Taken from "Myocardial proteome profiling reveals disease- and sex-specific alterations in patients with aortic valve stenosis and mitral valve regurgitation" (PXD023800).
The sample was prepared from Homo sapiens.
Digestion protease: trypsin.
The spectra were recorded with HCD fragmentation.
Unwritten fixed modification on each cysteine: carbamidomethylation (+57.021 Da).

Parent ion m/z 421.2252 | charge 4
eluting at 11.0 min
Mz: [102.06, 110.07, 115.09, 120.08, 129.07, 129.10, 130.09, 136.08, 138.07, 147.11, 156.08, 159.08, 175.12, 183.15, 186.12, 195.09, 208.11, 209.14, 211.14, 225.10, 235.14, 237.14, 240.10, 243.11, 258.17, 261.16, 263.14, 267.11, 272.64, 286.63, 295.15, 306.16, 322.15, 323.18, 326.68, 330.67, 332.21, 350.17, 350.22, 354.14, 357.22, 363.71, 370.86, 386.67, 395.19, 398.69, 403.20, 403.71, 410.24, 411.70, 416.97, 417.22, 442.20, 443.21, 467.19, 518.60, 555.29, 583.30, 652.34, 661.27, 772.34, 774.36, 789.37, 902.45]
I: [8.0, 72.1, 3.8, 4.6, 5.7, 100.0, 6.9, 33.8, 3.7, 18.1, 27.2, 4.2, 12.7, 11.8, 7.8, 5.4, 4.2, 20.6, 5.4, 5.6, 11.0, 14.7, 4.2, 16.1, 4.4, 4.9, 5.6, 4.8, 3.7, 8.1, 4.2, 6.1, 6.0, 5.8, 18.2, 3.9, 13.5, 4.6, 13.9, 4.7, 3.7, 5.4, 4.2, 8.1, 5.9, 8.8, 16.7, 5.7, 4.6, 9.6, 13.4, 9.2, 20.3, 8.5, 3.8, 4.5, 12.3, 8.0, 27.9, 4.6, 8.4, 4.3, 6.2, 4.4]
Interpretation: KGHHEAEIKPLAQSH
Reliability: 50%
Could also be: KGHHEAELKPLAQSH (prob. 50%)
The sequence fits with Ile and with Leu.
Peak annotations for the first candidate: 102.06: imm E, 110.07: imm H, 138.07: y1-18, 156.08: y1, 183.15: internal-PL-28, 186.12: b2, 211.14: internal-PL, 225.10: y2-18, 243.11: y2, 267.11: internal-HE, 286.63: b5-17^2, 295.15: b5^2, 306.16: b3-17, 322.15: b6-17^2, 323.18: b3, 326.68: y6^2, 330.67: b6^2, 354.14: y3-17, 386.67: b7-17^2, 395.19: b7^2, 410.24: internal-PLAQ, 416.97: parent-17^4, 417.22: parent-17^4 isotope, 442.20: y4, 443.21: b4-17, 467.19: internal-HEAE, 518.60: y14^3, 555.29: y5, 652.34: y6, 772.34: b7-17, 789.37: b7, 902.45: b8